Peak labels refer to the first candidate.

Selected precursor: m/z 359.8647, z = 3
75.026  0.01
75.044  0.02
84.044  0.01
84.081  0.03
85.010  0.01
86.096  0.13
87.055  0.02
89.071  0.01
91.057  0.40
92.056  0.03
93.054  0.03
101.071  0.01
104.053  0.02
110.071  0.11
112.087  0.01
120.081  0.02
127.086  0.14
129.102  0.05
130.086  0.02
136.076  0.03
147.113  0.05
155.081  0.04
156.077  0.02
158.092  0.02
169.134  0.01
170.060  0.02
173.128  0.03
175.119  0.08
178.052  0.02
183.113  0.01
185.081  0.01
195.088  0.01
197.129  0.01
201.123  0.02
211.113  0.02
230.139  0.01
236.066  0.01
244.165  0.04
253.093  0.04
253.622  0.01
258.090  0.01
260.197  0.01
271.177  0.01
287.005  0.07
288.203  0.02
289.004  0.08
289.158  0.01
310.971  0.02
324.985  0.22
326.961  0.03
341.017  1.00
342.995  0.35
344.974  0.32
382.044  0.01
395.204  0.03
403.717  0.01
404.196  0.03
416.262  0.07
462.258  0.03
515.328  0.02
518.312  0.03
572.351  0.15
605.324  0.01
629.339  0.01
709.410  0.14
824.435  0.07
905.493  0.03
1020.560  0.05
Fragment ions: y_1 (175.119), y_2 (288.203), y_3 (416.262), y_4 (515.328), y_5 (572.351), y_6 (709.410), y_7 (824.435), y_8^2 (462.258), y_9 (1020.560), b_2 (155.081), b_5^2 (253.622), y_1-17 (158.092), y_2-17 (271.177), y_7-18^2 (403.717), y_8-18 (905.493), a_2 (127.086), immonium Q-17 (84.044), immonium L/I (86.096), immonium Q (101.071), immonium H (110.071), immonium R-17 (112.087)
ID: GPVDHGVQIR
Confidence: 99%
Monoisotopic mass: 1076.5727 Da; Precursor error: -0.4 ppm; Cleavages seen: 9 of 9; Taxon: Mus musculus; Stretches of unproven order: none

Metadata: Sample species: Mus musculus. Conditions of this sample: strain: C57BL/6J; material: testis; time: 8 weeks of age; extract: calmodulin immunoprecipitation eluate. The protein sample was treated with trypsin for digestion. Mass spectrometer used: Q Exactive HF. Multiply charged fragments may be listed at their singly charged m/z, since the data were charge-deconvoluted.